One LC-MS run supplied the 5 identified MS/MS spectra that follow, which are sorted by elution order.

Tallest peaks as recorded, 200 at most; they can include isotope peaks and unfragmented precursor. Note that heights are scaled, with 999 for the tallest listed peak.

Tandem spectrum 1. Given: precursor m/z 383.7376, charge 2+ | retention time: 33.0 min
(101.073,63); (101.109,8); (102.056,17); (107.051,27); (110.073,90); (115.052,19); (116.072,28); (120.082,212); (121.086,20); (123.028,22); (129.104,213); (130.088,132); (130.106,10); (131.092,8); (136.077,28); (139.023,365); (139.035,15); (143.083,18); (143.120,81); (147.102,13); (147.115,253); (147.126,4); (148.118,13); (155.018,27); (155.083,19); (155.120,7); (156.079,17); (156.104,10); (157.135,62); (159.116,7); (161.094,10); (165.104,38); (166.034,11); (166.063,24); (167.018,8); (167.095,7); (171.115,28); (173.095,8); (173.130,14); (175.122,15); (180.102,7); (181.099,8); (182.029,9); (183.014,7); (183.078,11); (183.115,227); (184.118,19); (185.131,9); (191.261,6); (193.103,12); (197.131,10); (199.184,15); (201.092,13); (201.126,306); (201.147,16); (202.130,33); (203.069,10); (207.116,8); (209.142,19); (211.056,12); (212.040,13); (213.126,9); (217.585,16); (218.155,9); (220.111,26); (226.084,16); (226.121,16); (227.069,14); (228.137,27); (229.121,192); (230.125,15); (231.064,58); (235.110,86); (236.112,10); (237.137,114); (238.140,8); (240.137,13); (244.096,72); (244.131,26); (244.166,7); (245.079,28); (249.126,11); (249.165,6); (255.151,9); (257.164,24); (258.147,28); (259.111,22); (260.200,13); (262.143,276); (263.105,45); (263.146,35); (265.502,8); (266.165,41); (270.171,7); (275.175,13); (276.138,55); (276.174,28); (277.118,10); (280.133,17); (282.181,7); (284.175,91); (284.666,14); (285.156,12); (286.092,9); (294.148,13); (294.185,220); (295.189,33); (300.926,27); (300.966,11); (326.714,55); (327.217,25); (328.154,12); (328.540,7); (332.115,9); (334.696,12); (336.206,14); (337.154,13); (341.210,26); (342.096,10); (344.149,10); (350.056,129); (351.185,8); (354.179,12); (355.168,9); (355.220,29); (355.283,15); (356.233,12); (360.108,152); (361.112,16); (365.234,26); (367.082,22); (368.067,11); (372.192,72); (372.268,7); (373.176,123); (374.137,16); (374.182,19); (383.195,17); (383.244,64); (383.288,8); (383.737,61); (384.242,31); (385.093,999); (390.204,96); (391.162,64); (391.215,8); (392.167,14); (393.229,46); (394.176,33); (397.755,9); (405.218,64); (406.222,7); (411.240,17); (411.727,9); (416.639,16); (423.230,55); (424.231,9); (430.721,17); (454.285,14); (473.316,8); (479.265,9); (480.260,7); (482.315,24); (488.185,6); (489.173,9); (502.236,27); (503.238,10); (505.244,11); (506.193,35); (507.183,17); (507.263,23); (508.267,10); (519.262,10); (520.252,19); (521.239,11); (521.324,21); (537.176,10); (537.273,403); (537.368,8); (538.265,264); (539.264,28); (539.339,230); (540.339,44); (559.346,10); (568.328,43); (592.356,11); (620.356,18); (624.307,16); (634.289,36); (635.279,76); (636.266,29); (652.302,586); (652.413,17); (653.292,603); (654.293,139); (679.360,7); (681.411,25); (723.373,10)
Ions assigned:
101.11  K immonium
110.07  H immonium
115.05  b2
129.10  y1-H2O
130.09  y1-NH3
130.11  y1-H2O 13C
131.09  y1-NH3 13C
147.12  y1
148.12  y1 13C
228.14  b3
257.16  a4
266.17  y2-H2O
270.17  y5++
284.18  y2
285.16  b4
326.71  y6++
327.22  y6++ 13C
365.23  y3-H2O
383.74  p++
384.24  p++ 13C
482.32  y4
539.34  y5
540.34  y5 13C
620.36  b7
Shortlist:
- GGLGVVHK (prob. 0.85)
Precursor error: +14.2 ppm
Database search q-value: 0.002

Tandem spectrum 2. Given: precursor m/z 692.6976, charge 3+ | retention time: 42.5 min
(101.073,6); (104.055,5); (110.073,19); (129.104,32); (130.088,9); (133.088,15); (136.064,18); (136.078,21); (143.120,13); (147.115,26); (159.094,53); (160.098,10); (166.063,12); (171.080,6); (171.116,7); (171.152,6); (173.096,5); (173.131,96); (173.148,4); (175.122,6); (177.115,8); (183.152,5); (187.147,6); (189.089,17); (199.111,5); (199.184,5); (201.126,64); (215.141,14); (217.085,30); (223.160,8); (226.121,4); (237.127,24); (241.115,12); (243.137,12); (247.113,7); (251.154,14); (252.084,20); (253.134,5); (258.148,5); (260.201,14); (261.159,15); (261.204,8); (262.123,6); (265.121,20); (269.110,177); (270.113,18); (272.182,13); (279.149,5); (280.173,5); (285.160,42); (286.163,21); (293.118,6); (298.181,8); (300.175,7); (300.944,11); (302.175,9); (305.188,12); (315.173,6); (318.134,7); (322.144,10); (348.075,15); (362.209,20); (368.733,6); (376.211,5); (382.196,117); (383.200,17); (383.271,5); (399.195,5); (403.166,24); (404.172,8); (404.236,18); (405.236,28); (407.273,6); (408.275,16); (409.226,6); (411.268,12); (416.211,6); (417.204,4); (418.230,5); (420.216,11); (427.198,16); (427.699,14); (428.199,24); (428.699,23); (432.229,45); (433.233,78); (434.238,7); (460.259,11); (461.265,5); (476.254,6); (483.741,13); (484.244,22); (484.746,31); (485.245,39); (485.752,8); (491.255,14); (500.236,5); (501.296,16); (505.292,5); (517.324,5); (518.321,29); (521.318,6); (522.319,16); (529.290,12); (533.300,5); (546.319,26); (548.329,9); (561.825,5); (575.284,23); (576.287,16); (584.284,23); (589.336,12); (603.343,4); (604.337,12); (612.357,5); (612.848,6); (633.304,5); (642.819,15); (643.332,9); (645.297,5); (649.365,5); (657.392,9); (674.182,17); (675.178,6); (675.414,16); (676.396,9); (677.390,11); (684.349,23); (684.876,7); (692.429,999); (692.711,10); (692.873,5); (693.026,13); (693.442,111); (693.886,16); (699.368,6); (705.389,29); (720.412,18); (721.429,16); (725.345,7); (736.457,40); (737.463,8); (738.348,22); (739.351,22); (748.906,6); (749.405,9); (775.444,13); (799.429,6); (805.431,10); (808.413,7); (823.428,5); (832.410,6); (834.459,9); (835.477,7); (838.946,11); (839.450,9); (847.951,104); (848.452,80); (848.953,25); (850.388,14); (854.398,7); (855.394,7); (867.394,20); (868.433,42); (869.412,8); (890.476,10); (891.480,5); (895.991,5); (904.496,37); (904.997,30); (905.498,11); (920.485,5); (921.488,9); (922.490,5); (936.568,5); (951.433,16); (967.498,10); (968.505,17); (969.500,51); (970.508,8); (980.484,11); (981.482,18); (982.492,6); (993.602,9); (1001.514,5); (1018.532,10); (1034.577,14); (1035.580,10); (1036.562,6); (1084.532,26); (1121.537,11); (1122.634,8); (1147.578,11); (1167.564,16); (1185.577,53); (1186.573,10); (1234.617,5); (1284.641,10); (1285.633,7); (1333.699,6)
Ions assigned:
101.07  Q immonium
104.06  M immonium
110.07  H immonium
129.10  y1-H2O
130.09  y1-NH3
147.12  y1
173.10  y3-NH3++
241.12  a2
258.15  int. SVA
261.16  y2
269.11  b2
270.11  b2 13C
298.18  int. PTV
315.17  int. VTN
362.21  y3
382.20  b3
383.20  b3 13C
411.27  int. IPTV
548.33  int. PTVIH
589.34  y6
642.82  y12++
699.37  y13++
748.91  y14++
749.41  y14++ 13C
775.44  y8
799.43  y15++
808.41  b15++
838.95  y16-H2O++
839.45  y16-H2O++ 13C
847.95  y16++
848.45  y16++ 13C
848.95  y16++ 13C2
890.48  y9
891.48  y9 13C
895.99  y17-NH3++
904.50  y17++
905.00  y17++ 13C
905.50  y17++ 13C2
1001.51  y10-NH3
1018.53  y10
1147.58  y11
1284.64  y12
1285.63  y12 13C
Shortlist:
- MHIPTVIHEQN[Deamidated]SVAGVTNK (prob. 0.95)
Precursor error: +11.5 ppm

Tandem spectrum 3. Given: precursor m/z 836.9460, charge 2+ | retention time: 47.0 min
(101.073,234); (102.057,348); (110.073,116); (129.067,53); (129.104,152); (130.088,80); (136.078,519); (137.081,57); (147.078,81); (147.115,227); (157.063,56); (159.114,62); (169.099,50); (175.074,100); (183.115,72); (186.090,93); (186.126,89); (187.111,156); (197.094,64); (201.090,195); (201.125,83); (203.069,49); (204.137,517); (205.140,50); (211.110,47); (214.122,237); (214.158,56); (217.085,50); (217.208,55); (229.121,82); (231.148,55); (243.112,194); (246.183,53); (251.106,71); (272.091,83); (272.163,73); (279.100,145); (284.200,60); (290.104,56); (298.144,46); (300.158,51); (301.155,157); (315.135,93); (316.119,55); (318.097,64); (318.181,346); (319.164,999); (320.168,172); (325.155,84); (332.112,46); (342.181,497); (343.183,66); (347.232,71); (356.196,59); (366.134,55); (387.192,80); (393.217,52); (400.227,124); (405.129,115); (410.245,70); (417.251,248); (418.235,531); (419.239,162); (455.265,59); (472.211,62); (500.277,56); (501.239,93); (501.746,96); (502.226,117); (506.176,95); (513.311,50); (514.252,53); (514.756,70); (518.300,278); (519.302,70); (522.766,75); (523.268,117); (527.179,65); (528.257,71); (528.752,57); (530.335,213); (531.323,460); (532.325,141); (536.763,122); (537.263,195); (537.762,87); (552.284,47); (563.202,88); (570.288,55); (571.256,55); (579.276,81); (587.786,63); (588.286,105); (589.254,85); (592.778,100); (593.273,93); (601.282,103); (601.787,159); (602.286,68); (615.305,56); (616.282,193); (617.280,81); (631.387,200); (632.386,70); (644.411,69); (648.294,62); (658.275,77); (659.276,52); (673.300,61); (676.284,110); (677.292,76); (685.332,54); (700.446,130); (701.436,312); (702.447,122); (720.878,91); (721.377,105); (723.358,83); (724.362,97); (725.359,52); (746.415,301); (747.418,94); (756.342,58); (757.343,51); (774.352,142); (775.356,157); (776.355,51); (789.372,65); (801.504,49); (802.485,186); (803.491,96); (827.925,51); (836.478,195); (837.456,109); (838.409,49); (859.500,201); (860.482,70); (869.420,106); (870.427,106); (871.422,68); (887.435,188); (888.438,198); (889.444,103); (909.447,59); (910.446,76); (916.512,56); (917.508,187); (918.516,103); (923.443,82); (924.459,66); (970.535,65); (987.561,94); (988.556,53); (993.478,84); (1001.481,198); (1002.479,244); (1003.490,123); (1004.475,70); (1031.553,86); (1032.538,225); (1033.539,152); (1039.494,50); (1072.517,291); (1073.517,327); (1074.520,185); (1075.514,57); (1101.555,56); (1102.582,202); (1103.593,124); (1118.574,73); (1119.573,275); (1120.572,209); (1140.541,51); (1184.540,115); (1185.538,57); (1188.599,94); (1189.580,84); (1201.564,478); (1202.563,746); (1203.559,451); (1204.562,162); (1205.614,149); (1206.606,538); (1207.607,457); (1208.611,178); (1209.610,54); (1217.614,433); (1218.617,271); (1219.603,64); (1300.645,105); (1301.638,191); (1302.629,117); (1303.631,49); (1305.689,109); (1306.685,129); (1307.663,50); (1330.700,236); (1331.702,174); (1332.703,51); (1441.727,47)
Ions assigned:
101.07  Q immonium
129.10  y1-H2O
130.09  y1-NH3
147.12  y1
186.13  a2
197.09  b2-NH3
214.12  b2
246.18  y2
325.16  b3-NH3
342.18  b3
343.18  b3 13C
347.23  y3
455.27  b4
518.30  y5
519.30  y5 13C
552.28  b5-H2O
631.39  y6
632.39  y6 13C
720.88  y13-H2O++
721.38  y13-NH3++
746.42  y7
747.42  y7 13C
827.93  p-NH3++
859.50  y8
909.45  b8-NH3
910.45  b8-NH3 13C
970.54  y9-NH3
987.56  y9
988.56  y9 13C
1102.58  y10
1103.59  y10 13C
1217.61  y11
1218.62  y11 13C
1330.70  y12
1331.70  y12 13C
1332.70  y12 13C2
1441.73  y13-NH3
Shortlist:
- VNQLDDQLDLGNTVK isolated at M+1 (prob. 0.99)
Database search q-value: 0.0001
From protein: DNA ligase (ligA, A0ABM9UZ03)

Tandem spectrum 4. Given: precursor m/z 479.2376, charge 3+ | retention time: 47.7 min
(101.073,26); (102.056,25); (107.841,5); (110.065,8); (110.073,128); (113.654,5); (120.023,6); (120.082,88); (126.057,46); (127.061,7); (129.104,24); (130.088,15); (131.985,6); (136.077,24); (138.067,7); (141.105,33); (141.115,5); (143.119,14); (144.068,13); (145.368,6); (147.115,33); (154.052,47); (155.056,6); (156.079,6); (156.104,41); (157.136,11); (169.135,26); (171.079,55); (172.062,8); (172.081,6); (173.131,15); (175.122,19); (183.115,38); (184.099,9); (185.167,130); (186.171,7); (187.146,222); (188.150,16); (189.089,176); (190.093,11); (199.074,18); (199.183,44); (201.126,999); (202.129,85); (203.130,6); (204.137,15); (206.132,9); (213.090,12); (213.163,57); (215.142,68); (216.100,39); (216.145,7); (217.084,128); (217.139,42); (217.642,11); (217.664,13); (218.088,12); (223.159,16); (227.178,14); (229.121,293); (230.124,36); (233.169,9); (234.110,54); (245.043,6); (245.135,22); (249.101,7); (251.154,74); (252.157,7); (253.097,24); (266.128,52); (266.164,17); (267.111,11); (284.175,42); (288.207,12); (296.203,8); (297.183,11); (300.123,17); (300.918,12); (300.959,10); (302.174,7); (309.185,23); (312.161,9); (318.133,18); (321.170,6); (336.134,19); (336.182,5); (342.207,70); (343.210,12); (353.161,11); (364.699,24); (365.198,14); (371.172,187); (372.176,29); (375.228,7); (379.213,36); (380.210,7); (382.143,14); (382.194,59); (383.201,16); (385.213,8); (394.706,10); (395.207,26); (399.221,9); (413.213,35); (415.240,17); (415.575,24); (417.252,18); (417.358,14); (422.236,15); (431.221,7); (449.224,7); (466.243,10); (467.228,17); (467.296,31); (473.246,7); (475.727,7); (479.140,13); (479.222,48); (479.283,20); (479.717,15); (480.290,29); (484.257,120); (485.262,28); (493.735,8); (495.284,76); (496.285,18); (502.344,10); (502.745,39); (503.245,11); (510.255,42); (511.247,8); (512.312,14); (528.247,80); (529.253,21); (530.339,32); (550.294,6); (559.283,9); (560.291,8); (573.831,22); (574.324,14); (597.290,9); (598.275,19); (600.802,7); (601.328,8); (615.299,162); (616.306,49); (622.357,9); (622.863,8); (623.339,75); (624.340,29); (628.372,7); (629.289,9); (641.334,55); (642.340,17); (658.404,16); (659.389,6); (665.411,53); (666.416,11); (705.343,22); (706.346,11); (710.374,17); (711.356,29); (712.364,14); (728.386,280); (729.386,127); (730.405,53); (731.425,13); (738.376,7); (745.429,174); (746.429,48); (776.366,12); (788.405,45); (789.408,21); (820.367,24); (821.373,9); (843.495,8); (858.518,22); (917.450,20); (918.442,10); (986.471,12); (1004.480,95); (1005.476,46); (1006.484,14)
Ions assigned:
102.06  E immonium
110.07  H immonium
120.08  F immonium
129.10  y1-H2O
130.09  y1-NH3
147.12  y1
189.09  a2
190.09  a2 13C
199.07  b2-H2O
217.08  b2
266.16  y2-H2O
284.18  y2
300.12  b3-H2O
318.13  b3
321.17  y5++
394.71  y6++
395.21  y3-H2O
431.22  b4
493.74  y8-H2O++
502.75  y8++
503.25  y8++ 13C
528.25  y4
529.25  y4 13C
559.28  y9++
600.80  y10-H2O++
629.29  b6-H2O
641.33  y5
642.34  y5 13C
788.41  y6
789.41  y6 13C
917.45  y7
986.47  y8-H2O
1004.48  y8
1005.48  y8 13C
1006.48  y8 13C2
Shortlist:
- SETLSEFIDEHK isolated at M+1 (prob. 0.99)
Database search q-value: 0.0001
From protein: Bifunctional protein GlmU (glmU, A0A9Q3SU96)

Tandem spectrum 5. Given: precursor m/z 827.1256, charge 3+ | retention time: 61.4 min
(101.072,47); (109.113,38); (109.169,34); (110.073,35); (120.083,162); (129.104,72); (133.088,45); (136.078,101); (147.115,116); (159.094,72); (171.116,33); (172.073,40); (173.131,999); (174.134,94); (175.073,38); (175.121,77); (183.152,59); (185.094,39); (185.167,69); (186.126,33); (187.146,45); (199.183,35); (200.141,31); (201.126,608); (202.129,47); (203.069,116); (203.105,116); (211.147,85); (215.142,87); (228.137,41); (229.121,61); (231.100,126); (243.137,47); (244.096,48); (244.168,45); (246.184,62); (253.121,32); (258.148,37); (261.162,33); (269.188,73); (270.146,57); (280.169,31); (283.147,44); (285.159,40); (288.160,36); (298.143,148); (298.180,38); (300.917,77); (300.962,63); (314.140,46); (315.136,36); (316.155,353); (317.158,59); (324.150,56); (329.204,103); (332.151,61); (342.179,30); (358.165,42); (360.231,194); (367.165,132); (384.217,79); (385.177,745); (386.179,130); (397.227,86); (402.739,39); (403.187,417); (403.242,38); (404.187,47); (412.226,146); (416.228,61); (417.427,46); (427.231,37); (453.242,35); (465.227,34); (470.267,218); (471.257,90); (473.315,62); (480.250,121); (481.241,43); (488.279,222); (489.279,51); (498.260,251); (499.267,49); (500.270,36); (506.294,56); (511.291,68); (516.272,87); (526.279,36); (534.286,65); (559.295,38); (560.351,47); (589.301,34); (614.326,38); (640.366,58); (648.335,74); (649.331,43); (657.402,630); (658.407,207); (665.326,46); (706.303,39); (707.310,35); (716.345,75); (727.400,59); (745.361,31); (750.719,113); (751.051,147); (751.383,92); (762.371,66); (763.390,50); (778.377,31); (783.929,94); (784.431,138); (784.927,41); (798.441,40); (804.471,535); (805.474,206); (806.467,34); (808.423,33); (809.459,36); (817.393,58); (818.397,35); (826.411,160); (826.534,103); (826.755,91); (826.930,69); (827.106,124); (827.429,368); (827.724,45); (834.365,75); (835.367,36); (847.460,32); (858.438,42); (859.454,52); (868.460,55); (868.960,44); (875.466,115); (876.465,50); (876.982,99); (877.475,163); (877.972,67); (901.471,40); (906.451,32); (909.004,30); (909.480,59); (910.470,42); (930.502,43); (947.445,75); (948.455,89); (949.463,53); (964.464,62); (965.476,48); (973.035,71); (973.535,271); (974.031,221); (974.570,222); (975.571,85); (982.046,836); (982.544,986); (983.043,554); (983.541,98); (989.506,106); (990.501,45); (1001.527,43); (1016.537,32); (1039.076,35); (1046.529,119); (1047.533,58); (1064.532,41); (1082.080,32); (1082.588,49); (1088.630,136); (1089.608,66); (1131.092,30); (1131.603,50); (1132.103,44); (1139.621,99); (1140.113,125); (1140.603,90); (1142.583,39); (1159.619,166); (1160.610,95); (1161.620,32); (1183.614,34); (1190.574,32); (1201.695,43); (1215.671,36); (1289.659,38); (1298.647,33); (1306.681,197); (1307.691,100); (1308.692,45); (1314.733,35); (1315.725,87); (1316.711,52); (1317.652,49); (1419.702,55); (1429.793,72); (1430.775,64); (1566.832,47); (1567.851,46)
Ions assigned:
110.07  H immonium
120.08  F immonium
129.10  y1-H2O
147.12  y1
159.09  W immonium
171.12  int. GI
172.07  int. NG
173.13  a2
174.13  a2 13C
175.07  int. DS-CO
183.15  int. IP-CO
185.09  int. PS
200.14  int. NL-CO
201.13  b2
202.13  b2 13C
203.07  int. DS
211.15  int. IP
228.14  int. NL
229.12  int. LD
246.18  y2
261.16  int. IF
280.17  int. SIP-H2O
285.16  int. LNG
288.16  a3
298.14  b3-H2O
298.18  int. SIP
316.16  b3
317.16  b3 13C
324.15  int. WH
329.20  y6++
342.18  int. NNL
360.23  y3
385.18  b4-H2O
386.18  b4-H2O 13C
397.23  int. PIW
402.74  y7++
403.19  b4
403.24  y7++ 13C
404.19  b4 13C
412.23  int. PSIN
473.32  y4
488.28  a5
489.28  a5 13C
498.26  b5-H2O
499.27  b5-H2O 13C
511.29  int. PSINV
516.27  b5
534.29  int. PIWH
560.35  y5
640.37  y6-NH3
648.34  int. PIWHN
657.40  y6
658.41  y6 13C
783.93  y14++
784.43  y14++ 13C
784.93  y14++ 13C2
804.47  y7
805.47  y7 13C
868.46  y15-NH3++
868.96  y15-NH3++ 13C
876.98  y15++
973.04  y17-H2O++
973.54  y17-NH3++
974.03  y17-NH3++ 13C
974.57  y9
975.57  y9 13C
982.05  y17++
982.54  y17++ 13C
983.04  y17++ 13C2
983.54  y17++ 13C3
1088.63  y10
1131.09  y20-NH3++
1131.60  y20-NH3++ 13C
1132.10  y20-NH3++ 13C2
1139.62  y20++
1140.11  y20++ 13C
1201.70  y11
1429.79  y13
1566.83  y14
Shortlist:
- SLDSIPIWHNNLNGIFPSINVK isolated at M+1 (prob. 0.99)
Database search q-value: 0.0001
From protein: Sugar-binding domain-containing protein (KII88_05225, A0AB35FZ24)

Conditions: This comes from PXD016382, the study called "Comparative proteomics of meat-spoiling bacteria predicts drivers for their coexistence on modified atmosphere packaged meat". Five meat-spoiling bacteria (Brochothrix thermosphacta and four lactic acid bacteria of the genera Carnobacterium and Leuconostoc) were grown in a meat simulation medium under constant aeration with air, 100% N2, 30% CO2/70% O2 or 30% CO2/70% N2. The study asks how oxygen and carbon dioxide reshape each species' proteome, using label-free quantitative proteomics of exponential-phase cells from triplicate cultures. Experimental condition: material: bacterial cells; medium: meat simulation medium; time: exponential growth phase. Digested with trypsin. MS/MS on Q Exactive HF-X, fragmentation by HCD.